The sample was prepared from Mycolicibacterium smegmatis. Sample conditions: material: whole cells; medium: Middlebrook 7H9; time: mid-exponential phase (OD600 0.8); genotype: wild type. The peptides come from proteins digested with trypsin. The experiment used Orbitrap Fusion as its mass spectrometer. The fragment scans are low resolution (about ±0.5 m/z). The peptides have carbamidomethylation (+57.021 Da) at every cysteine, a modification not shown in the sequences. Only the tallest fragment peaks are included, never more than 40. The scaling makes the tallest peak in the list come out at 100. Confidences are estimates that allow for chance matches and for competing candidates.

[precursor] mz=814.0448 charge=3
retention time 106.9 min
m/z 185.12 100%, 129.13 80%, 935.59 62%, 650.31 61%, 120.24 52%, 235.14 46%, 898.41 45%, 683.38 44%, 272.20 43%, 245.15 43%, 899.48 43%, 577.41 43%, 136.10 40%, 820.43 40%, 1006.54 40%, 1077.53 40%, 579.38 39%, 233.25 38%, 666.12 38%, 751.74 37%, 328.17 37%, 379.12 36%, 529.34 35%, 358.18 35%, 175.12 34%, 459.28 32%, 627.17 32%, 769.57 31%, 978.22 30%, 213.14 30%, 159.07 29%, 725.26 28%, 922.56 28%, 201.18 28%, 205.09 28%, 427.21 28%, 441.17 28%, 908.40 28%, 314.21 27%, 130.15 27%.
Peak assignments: 175.12 y1; 379.12 y3; 579.38 y5; 650.31 y6; 820.43 y8; 935.59 y9; 1006.54 y10; 1077.53 y11; 205.09 b2; 922.56 b20-H2O++; 120.24 F immonium
Interpretation: GFACDVADAASVQAAADAVAAEFGR
Confidence: 0.90
PTMs: only the fixed ones
Molecular formula: C103H158N30O37S
Monoisotopic mass: 2439.1125 Da
Error: +0.0 ppm
Backbone bonds with an ion: 9 of 24
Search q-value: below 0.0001
Source protein: D-threitol dehydrogenase (dthD, A0QYC2)
Position in protein: 70-94
Residues the ladder does not order: G1-F2, A3-A14, A18-V19, A21-E22, F23-G24